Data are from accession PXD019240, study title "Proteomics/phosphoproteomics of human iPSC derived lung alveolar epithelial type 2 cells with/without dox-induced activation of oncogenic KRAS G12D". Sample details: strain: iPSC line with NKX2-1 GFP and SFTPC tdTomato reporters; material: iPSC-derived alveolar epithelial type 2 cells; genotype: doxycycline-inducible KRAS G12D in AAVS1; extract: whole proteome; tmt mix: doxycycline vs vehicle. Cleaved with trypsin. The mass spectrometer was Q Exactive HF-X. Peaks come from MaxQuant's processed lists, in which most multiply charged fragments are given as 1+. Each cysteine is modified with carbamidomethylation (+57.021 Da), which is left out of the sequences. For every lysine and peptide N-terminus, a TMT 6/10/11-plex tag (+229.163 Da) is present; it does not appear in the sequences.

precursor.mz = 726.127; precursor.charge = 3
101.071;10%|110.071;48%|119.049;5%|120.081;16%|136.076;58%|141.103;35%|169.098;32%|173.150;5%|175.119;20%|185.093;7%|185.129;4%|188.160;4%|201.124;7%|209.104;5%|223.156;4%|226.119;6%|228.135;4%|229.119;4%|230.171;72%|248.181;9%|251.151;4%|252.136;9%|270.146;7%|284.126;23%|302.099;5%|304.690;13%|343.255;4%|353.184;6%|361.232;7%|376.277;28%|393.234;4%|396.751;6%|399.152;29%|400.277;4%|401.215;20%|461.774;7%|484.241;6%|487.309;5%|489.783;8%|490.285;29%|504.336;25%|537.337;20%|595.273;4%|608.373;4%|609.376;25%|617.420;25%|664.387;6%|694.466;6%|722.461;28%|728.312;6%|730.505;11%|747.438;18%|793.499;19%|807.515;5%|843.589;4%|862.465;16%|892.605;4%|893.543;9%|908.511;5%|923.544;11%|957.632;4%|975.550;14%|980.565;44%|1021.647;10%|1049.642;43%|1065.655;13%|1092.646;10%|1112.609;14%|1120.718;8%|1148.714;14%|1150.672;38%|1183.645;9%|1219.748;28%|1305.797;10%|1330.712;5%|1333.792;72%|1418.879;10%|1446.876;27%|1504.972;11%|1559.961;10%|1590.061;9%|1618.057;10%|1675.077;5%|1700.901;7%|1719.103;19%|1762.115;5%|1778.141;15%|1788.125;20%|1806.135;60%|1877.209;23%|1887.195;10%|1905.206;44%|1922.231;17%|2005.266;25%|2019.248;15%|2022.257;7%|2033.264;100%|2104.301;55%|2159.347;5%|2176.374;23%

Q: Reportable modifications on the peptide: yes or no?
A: No reportable modification.

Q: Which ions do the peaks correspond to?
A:
376.277  y1 +K
504.336  y2 +Q
617.420  y3 +L
730.505  y4 +L
843.589  y5 +L
957.632  y6 +N
393.234  b1 +Y
807.515  b3 +GK
1049.642  b5 +LE
1148.714  b6 +V
1219.748  b7 +A
1333.792  b8 +N
1446.876  b9 +L
1559.961  b10 +L
487.309  y2-NH3
1021.647  a5
1120.718  a6
1305.797  a8
1418.879  a9
2176.374  precursor
101.071  imm. Q
136.076  imm. Y
230.171  whole tag

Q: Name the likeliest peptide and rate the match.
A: YGKLEVANLLLQK (confidence 0.99)

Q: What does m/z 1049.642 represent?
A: That peak, m/z 1049.642, is b5: the first 5 residues (YGKLE), charge 1+.